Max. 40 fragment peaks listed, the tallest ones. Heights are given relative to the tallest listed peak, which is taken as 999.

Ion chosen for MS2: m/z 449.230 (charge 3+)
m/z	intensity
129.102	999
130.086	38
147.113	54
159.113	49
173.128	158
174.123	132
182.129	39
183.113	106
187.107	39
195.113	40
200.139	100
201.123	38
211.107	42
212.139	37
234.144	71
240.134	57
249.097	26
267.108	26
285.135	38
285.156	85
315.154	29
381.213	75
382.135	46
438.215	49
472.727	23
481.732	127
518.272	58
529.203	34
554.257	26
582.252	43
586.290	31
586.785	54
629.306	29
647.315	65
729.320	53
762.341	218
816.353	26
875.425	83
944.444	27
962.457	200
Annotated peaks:
m/z 129.102: a1
m/z 130.086: y1-NH3
m/z 147.113: y1
m/z 159.113: int VS-CO
m/z 173.128: int SL-CO
m/z 183.113: int SL-H2O
m/z 187.107: int VS
m/z 201.123: int SL
m/z 234.144: y2
m/z 249.097: int EH-H2O
m/z 267.108: int EH
m/z 285.135: int HF
m/z 285.156: b2
m/z 315.154: y5-H2O++
m/z 381.213: y3
m/z 382.135: int DEH
m/z 438.215: y7++
m/z 472.727: y8-H2O++
m/z 481.732: y8++
m/z 518.272: y4
m/z 529.203: int DEHF
m/z 586.290: y10-H2O++
m/z 586.785: y10-NH3++
m/z 629.306: y5-H2O
m/z 647.315: y5
m/z 762.341: y6
m/z 875.425: y7
m/z 944.444: y8-H2O
m/z 962.457: y8
Leading candidate: [Carbamidomethyl]-VQVSLDEHFSK
Estimated confidence: moderate, 75%
Competing matches: something unlisted, very low, 25%

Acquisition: Proteins were digested with trypsin. Setup: Orbitrap Exploris 480, HCD.